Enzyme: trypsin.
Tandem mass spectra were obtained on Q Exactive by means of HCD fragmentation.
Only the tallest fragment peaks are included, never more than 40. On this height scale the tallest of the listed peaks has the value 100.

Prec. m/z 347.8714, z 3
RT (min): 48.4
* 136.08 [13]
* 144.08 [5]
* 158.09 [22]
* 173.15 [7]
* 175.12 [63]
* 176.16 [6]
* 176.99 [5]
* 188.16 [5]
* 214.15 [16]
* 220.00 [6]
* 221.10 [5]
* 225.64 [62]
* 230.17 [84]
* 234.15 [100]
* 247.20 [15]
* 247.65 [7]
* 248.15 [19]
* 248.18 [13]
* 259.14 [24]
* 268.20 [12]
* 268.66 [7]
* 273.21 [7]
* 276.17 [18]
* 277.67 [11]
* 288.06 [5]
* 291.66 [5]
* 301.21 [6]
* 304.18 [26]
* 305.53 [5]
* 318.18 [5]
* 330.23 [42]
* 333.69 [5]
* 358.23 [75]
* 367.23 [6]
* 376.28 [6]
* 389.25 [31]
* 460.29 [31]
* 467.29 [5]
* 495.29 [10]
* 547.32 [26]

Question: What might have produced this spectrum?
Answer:
1. [TMT6plex]-QHSALTR | 0.99

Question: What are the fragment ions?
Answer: y(1) 175.12, y(2) 276.17, y(3) 389.25, y(4) 460.29, y(5) 547.32, b(1) 358.23, b(2) 495.29, b(2) 2+ 248.15, b(3) 2+ 291.66, y(1)-NH3 158.09, y(2)-NH3 259.14, y(6)-H2O 2+ 333.69, b(4)-H2O 2+ 318.18, a(1) 330.23, a(2) 467.29, whole tag 230.17

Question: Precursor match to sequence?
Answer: Since the calculated m/z is 347.8716, the error works out to -0.6 ppm.

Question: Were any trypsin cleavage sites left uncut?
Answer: None present.

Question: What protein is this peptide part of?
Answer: Non-receptor tyrosine-protein kinase TYK2 (TYK2, P29597), residues 225 to 231.